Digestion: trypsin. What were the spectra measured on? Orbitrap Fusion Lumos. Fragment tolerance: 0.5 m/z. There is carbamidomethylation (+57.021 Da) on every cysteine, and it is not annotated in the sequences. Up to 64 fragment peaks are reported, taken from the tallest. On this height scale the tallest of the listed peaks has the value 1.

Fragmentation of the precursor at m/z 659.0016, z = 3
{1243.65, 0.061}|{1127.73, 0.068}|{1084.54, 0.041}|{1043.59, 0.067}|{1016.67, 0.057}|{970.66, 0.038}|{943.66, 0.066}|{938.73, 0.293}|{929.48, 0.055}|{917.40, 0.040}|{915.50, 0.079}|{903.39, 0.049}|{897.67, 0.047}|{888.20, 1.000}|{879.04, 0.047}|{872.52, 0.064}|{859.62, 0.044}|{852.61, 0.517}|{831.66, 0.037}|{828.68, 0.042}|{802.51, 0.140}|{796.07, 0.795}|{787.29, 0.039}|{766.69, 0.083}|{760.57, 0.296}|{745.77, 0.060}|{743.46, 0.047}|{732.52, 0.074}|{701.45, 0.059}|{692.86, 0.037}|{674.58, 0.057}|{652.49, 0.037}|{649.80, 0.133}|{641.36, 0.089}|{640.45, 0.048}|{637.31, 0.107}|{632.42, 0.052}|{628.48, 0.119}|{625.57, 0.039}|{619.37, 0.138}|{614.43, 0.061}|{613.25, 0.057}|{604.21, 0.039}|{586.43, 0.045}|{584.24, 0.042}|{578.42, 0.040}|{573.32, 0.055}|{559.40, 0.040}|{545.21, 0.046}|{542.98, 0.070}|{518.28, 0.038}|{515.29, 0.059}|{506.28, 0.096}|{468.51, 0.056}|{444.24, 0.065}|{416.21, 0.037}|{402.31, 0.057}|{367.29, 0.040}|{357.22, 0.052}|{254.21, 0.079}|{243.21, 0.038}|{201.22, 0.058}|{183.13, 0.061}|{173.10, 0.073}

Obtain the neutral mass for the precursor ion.
A neutral mass of 1973.983 Da follows from (m/z − 1.00728) × 3.

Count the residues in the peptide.
19 residues long.

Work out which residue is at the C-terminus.
R, that is, arginine.

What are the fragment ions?
506.28 = y4, 619.37 = y5, 732.52 = y6, 674.58 = y12^2, 760.57 = y14^2, 796.07 = y15^2, 852.61 = y16^2, 888.20 = y17^2, 938.73 = y18^2, 201.22 = b2, 628.48 = b7, 970.66 = b10, 1243.65 = b13, 183.13 = b2-18, 173.10 = a2

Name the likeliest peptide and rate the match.
VTAIAGDRDASADLLEAMR [confident, 99%]

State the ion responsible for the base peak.
The peak at m/z 888.20 is assigned to y17^2, which represents the last 17 residues (AIAGDRDASADLLEAMR), charge 2+.

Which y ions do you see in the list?
y4, y5, y6, y12, y14, y15, y16, y17 and y18.

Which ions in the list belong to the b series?
b2, b7, b10 and b13.